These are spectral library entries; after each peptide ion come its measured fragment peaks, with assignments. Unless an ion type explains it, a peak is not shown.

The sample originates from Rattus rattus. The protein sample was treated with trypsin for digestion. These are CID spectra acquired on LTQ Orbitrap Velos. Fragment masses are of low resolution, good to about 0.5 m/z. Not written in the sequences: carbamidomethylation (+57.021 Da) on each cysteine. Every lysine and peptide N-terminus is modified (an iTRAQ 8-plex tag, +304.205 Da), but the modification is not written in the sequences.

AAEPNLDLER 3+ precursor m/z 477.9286
<peaks>
576.35, 100 <b3>
428.99, 34 <y7(2+)>
532.30, 30 <y4>
376.32, 29 <b1>
447.41, 20 <b2>
577.34, 18 <b3 M+1>
417.34, 11 <y3>
175.13, 9 <y1>
856.60, 8 <y7>
304.21, 7 <y2>
377.39, 6 <b1 M+1>
158.16, 5 <y1-17>
787.51, 5 <b5>
533.28, 4 <y4 M+1>
645.47, 4 <y5>
157.20, 4 <y1-18>
788.53, 3 <b5 M+1>
286.31, 2 <y2-18>
323.21, 2 <y5(2+)>
857.53, 2 <y7 M+1>
418.42, 2 <y3 M+1>
448.35, 2 <b2 M+1>
</peaks>
Confidence: 99%

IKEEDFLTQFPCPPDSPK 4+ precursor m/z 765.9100
<peaks>
930.78, 100 <b10(2+)>
1059.38, 99 <b12(2+)>
472.96, 85 <y6(2+)>
451.40, 40 <y1>
944.61, 34 <y6>
857.27, 32 <b9(2+)>
601.29, 23 <y8(2+)>
548.37, 18 <y2>
945.61, 15 <y6 M+1>
847.69, 15 <y5>
674.75, 9 <y9(2+)>
635.45, 7 <y3>
1257.16, 6 <b16(2+)>
926.59, 6 <y6-18>
848.62, 6 <y5 M+1>
452.44, 5 <y1 M+1>
549.52, 5 <y2 M+1>
1201.66, 4 <y8>
</peaks>
Confidence: 90%